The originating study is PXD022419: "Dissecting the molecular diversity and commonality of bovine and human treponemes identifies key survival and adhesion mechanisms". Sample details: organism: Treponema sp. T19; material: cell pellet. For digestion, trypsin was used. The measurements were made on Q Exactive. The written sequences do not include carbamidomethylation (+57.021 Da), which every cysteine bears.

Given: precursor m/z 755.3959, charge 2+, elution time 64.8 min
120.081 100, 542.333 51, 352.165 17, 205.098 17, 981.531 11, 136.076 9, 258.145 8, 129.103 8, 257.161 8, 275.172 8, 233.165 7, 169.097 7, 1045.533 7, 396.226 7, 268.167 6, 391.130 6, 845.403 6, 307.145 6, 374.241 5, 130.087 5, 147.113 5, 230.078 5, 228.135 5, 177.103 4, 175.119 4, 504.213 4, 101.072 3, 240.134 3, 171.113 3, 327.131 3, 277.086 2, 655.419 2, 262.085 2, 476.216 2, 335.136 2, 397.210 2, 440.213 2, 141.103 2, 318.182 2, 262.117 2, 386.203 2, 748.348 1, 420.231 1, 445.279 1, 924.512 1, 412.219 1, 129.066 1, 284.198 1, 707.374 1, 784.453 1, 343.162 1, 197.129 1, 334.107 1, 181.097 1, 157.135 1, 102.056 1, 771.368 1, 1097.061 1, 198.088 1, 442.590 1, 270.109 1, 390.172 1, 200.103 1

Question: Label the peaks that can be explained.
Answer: 101.07 = Imm-Q; 102.06 = Imm-E; 120.08 = Imm-F; 129.10 = y1-H2O; 130.09 = y1-NH3; 141.10 = int PA-CO; 147.11 = y1; 169.10 = int PA; 171.11 = int IG; 177.10 = a2; 205.10 = b2; 228.14 = int VQ; 257.16 = y2-H2O; 258.15 = y2-NH3; 262.09 = int GGM(+15.99); 268.17 = int PAV; 275.17 = y2; 277.09 = int M(+15.99)E; 318.18 = int GFI; 334.11 = int GM(+15.99)E; 352.17 = b3; 374.24 = y3; 390.17 = int M(+15.99)EI; 391.13 = int GGM(+15.99)E; 396.23 = int PAVQ; 445.28 = y4; 542.33 = y5; 655.42 = y6; 784.45 = y7; 924.51 = y9-CH4SO; 1045.53 = y10

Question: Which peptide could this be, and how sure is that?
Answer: FGFIGGM(+15.99)EIPAVQK
Conf.: very high
Also possible: none close
Likely co-fragmented peptide: DGGIAIDEGTFVLQPTEDQQK (3+, m/z 754.37): 230.08 = b3; 343.16 = b4; 748.35 = y6; 845.40 = y7